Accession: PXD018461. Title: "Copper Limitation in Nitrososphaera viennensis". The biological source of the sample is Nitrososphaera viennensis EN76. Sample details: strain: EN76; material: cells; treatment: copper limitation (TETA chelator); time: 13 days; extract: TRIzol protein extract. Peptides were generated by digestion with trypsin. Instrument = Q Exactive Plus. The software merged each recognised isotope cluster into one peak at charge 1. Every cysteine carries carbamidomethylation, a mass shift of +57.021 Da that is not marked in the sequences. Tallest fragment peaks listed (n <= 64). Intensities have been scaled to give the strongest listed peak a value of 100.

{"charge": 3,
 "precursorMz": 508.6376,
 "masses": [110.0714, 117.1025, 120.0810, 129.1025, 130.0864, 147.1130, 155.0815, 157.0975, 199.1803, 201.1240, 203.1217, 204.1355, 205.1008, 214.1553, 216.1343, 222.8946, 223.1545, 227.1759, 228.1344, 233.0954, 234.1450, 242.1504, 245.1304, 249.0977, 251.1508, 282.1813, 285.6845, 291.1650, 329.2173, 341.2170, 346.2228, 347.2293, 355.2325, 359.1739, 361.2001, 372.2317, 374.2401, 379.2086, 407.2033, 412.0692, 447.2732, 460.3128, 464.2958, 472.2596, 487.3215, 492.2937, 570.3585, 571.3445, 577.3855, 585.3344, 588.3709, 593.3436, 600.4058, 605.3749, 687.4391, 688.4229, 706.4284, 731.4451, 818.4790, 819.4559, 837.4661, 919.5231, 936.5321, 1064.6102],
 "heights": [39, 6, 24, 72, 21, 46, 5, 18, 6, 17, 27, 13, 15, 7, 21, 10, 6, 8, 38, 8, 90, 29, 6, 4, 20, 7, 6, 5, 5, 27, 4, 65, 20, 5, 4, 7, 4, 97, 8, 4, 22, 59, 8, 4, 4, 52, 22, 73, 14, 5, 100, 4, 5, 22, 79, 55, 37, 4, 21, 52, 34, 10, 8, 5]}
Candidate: LQHILTMVQLLSK (confidence 0.99)
Formula: C69H122N18O18S; Calculated mass: 1522.8905 Da; Intensity explained: 83%; Bond coverage: 11 of 12; Protein: Riboflavin kinase (ribK, A0A060HLP7); Neutral mass: 1522.891 Da
Marked peaks: 110.0714 is Imm-H, 129.1025 is y1-H2O, 130.0864 is y1-NH3, 147.1130 is y1, 199.1803 is int(IL-CO), 201.1240 is int(LS), 205.1008 is int(TM-CO), 214.1553 is a2, 216.1343 is y2-H2O, 223.1545 is int(HI-CO), 227.1759 is int(IL), 228.1344 is int(VQ), 233.0954 is int(TM), 234.1450 is y2, 242.1504 is b2, 251.1508 is int(HI), 285.6845 is y5-H2O++, 329.2173 is y3-H2O, 341.2170 is int(VQL), 347.2293 is y3, 355.2325 is int(QLL), 359.1739 is int(MVQ), 361.2001 is b3-H2O, 379.2086 is b3, 460.3128 is y4, 464.2958 is a4, 472.2596 is int(MVQL), 492.2937 is b4, 570.3585 is y5-H2O, 571.3445 is y5-NH3, 577.3855 is a5, 588.3709 is y5, 605.3749 is b5, 687.4391 is y6, 706.4284 is b6, 818.4790 is y7, 819.4559 is b7-H2O, 837.4661 is b7, 919.5231 is y8, 936.5321 is b8